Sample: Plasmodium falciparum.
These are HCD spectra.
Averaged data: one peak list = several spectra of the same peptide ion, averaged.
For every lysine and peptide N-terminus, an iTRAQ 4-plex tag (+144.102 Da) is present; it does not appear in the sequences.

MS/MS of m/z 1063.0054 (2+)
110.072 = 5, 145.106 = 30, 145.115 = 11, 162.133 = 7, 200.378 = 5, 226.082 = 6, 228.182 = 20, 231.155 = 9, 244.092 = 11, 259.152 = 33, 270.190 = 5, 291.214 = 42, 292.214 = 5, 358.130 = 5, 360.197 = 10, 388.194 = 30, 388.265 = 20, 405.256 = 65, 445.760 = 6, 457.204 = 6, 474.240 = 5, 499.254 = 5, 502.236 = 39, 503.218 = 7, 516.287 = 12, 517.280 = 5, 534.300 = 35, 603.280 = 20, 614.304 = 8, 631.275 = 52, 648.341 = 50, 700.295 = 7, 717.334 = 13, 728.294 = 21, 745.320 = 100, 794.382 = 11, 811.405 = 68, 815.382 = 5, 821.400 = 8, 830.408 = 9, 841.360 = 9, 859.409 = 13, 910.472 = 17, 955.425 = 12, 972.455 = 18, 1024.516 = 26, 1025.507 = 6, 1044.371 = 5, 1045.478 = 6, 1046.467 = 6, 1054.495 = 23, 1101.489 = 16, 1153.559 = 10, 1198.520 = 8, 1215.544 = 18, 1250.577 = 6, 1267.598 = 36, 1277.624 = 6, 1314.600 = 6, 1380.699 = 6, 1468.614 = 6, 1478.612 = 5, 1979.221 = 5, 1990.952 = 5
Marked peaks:
291.214,y1
405.256,y2
534.300,y3
648.341,y4
811.405,y5
910.472,y6
1024.516,y7
1153.559,y8
1267.598,y9
259.152,b1
388.194,b2
502.236,b3
631.275,b4
745.320,b5
972.455,b7
1101.489,b8
1215.544,b9
1314.600,b10
516.287,y3-H2O
794.382,y5-NH3
1250.577,y9-NH3
728.294,b5-NH3
955.425,b7-NH3
231.155,a1
360.197,a2
474.240,a3
603.280,a4
717.334,a5
1054.495,precursor-NH3++
226.082,EN-H2O internal
244.092,EN internal
358.130,NEN internal
457.204,NENV internal
145.106,tag ion
292.214,y1 M+1
1025.507,y7 M+1
Plausible peptides:
1. NENENINENVYNENK [confident, 99%]
Mods: only the fixed ones
Molecular formula: C82[13C]6H137N25[15N]2O34
Theoretical neutral mass: 2123.9963 Da
Backbone bonds with an ion: 14 of 14
Order not fixed by the main ion series: none